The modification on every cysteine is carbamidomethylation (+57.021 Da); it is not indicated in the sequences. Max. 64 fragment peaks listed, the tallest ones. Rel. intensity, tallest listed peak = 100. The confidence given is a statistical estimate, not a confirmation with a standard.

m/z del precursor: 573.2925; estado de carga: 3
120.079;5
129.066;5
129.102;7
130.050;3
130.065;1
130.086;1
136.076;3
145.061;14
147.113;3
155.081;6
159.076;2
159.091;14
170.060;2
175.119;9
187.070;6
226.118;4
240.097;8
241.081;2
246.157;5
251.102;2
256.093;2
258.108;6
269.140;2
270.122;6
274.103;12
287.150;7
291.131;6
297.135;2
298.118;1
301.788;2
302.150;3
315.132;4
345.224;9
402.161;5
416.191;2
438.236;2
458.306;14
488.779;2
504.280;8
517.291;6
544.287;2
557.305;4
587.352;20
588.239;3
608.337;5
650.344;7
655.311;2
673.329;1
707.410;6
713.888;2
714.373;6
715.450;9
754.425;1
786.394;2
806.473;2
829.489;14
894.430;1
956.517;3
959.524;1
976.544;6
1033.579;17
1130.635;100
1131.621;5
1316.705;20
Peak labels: Imm-F at 120.079, b2 at 145.061, int(PG) at 155.081, int(GE-CO) at 159.076, Imm-W at 159.091, y1 at 175.119, int(GE) at 187.070, int(EQ-H2O) at 240.097, y2 at 246.157, b3-H2O at 256.093, int(EQ) at 258.108, b3 at 274.103, int(PGF) at 302.150, int(GEQ) at 315.132, y3 at 345.224, b4 at 402.161, int(PGFN) at 416.191, y4 at 458.306, y8++ at 488.779, y9++ at 517.291, int(PGFNK) at 544.287, y10-NH3++ at 557.305, y5 at 587.352, b5 at 588.239, y11-NH3++ at 650.344, int(PGFNKE) at 673.329, y12-H2O++ at 713.888, y12-NH3++ at 714.373, y6 at 715.450, y7 at 829.489, y8-NH3 at 959.524, y8 at 976.544, y9 at 1033.579, y10 at 1130.635, y11 at 1316.705
Top hit: SGEQWPGFNKEIVAR (prob. 0.99)
Chemical formula: C77H116N22O23 | Theoretical neutral mass: 1716.8584 Da | Matched intensity: 78% | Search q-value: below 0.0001 | Protein match: Adhesin domain-containing protein (SMACR_02321, A0A8S8ZZW6) | Stretches of unproven order: S1-G2

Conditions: Taxonomy: Sordaria macrospora. The sample: strain: R19027 (wild type); genotype: wild type; genome: PRJNA391581; material: mycelium; time: 7 days; medium: BMM liquid medium; method: trypsin digestion, pH 8. The enzyme used for digestion was trypsin.